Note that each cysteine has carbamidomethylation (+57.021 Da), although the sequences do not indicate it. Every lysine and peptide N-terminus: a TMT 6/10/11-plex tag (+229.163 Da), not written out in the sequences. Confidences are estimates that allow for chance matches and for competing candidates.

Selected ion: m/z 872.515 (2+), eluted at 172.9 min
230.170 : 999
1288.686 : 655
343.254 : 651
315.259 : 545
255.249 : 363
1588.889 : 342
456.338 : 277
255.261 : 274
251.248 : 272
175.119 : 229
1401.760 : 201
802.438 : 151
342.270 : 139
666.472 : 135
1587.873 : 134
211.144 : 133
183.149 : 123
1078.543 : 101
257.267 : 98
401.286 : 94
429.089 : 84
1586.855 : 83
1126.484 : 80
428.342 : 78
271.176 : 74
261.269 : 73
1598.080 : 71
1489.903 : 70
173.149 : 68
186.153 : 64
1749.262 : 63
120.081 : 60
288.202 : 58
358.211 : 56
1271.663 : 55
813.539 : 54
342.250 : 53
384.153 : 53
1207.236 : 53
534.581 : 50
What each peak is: 175.119 (y1 +R); 288.202 (y2 +L); 401.286 (y3 +I); 802.438 (y7); 1078.543 (y9 +FE); 1288.686 (y11 +PI); 1401.760 (y12 +L); 343.254 (b1 +I); 456.338 (b2 +L); 666.472 (b4 +PI); 813.539 (b5 +F); 271.176 (y2-NH3); 1271.663 (y11-NH3); 315.259 (a1); 428.342 (a2); 183.149 (int LP-CO); 211.144 (int LP); 358.211 (int PIF); 120.081 (Imm-F); 230.170 (cleaved tag)
Candidate sequences:
1) ILPIFEGTNEILR (very high, 99%)
Mods: only the fixed ones; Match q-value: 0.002; Measured neutral mass: 1743.015 Da; Order taken from the database: P3-I4, G7-E10

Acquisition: The sample was obtained from Cyprinodon variegatus. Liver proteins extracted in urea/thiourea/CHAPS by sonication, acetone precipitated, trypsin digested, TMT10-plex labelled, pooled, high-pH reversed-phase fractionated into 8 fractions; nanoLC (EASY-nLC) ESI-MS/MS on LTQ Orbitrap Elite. Recorded for this sample: run type: fraction series; material: liver; sex: male; TMT mix: 5 ethinyl estradiol 100 ng/L pools and 5 solvent control (DMSO) pools; time: 7 days exposure. The proteins underwent trypsin digestion. The instrument was LTQ Orbitrap Elite.